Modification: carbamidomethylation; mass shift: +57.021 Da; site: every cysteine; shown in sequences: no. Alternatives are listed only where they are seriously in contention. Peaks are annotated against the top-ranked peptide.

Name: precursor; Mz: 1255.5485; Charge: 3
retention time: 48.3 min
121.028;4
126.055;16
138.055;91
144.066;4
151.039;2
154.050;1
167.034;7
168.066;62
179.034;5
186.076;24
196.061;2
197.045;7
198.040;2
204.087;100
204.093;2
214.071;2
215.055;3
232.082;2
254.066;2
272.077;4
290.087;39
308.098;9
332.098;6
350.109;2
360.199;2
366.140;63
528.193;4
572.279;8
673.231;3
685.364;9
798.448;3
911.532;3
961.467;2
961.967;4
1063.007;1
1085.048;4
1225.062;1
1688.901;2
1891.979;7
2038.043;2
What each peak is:
138.055,HexNAc fragment
144.066,HexNAc fragment
168.066,HexNAc-2H2O
186.076,HexNAc-H2O
204.087,HexNAc
290.087,NeuGc-H2O
308.098,NeuGc
360.199,y3
366.140,HexHexNAc
528.193,Hex2HexNAc
572.279,y5
685.364,y6
798.448,y7
911.532,y8
1688.901,Y0
1891.979,Y1
2038.043,Y1+Fuc
Proposed peptide: YTGN(+2075.73)ASALLILPDQGR - 0.90
Mods: an N-glycan of composition HexNAc4Hex5Fuc1NeuGc1 on N4 | Monoisotopic mass: 3763.6192 Da | Explained intensity: 83% | Backbone bonds with an ion: 5 of 15 | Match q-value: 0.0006 | Protein match: Serine protease inhibitor A3K (Serpina3k, P07759) | Protein positions: 267-282 | Stretches of unproven order: Y1-L8, P12-D13, Q14-R16

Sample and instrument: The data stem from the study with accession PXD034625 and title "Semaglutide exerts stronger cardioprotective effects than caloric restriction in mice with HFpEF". The sample material stems from Mus musculus. Recorded for this sample: material: blood plasma. Protease for the digest: trypsin. Dissociation method: HCD.